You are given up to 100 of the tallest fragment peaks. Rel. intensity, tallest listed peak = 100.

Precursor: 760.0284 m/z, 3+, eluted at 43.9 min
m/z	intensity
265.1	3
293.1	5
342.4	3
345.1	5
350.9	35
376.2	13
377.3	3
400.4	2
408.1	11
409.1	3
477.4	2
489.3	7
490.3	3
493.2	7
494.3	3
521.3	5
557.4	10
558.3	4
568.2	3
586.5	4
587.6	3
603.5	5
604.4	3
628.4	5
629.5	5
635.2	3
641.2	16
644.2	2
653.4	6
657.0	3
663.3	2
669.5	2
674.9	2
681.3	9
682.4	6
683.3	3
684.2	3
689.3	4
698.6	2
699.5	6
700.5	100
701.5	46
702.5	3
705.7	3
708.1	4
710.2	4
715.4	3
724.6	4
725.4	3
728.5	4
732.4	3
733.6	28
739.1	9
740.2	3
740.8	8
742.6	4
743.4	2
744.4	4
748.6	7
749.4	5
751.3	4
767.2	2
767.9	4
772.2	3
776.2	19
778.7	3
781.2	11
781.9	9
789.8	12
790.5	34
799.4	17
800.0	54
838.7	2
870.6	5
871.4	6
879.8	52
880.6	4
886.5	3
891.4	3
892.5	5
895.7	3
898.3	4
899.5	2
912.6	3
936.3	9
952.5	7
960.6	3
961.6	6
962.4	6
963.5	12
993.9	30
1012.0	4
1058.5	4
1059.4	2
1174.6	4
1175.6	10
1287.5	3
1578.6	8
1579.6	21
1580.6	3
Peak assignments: y1 +K[+229.1629] at 376.2; y2 +I at 489.3; y3 +N at 603.5; y4 +P at 700.5; y4++ at 350.9; y8 at 1175.6; y12++ at 799.4; y13++ +C[+57.0215] at 879.8; y14++ +I at 936.3; y15++ +D at 993.9; b2 +YE at 293.1; b3 +D at 408.1; b4 +I at 521.3; b5 +C[+57.0215] at 681.3; b13 at 1578.6; b13++ at 789.8; b5-H2O at 663.3; a2 at 265.1; b13-H2O++ or b13-NH3++ at 781.2; y1 iso1 at 377.3; b3 iso1 at 409.1; y2 iso1 at 490.3; y3 iso1 at 604.4; y4 iso1 at 701.5
Suggested sequence: YEDIC[+57.0215]PSTHNM[+15.9949]DVPNIK[+229.1629] (99%)
PTMs: carbamidomethylation on C5, oxidation on M11 and a TMT 6/10/11-plex tag on K17
Monoisotopic mass: 2277.0609 Da
Share of listed intensity explained: 46%
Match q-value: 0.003
Residues the ladder does not order: Y1-E2, P6-H9, N10-V13

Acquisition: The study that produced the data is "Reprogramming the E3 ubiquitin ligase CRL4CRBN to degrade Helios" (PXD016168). Source species: Homo sapiens. Sample details: run type: fraction series; strain: Jurkat; material: cells; health: T-cell acute lymphoblastic leukemia cell line; time: 4 hours; tmt channels: vehicle (DMSO) x3, ALV1 1 µM, ALV2 1 µM; fraction: 3. Digestion protease: trypsin. The mass spectrometer used was Orbitrap Fusion Lumos, with CID as the fragmentation method. Low-resolution MS/MS; allow 0.5 m/z on fragment masses.